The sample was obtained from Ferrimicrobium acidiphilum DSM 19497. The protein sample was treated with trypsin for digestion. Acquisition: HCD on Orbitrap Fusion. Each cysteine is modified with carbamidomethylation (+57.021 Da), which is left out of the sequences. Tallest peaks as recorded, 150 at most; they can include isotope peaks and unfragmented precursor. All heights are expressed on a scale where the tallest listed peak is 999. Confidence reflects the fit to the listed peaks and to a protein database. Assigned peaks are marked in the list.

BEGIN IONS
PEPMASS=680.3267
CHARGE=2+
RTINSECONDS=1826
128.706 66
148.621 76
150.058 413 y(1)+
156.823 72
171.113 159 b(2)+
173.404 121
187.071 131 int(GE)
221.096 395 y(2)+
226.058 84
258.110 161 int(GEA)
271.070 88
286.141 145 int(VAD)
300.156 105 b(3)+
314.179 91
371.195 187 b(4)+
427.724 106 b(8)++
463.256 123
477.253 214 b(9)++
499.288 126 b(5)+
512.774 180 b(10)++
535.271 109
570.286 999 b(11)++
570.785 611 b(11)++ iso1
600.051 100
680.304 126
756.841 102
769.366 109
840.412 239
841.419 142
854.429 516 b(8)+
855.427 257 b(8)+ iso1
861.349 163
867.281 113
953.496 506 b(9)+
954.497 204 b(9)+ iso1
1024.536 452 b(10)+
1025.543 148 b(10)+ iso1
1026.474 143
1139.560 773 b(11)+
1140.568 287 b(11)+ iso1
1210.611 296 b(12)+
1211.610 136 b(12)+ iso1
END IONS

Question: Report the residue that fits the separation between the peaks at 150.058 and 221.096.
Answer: The gap amounts to 71.038; the matching residue is alanine (A) at residue mass 71.037.

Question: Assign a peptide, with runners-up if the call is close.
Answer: LGEAKPEEVADAM
Confidence in the match: 99%

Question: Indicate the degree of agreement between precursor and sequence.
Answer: Expected m/z 680.3267; deviation 0.0 ppm.

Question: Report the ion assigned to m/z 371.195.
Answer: The ion observed at m/z 371.195 is b(4)+. It represents the first 4 residues (LGEA), charge 1+.

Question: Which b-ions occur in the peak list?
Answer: b2, b3, b4, b5, b8, b9, b10, b11 and b12.

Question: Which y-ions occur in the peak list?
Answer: y1 and y2.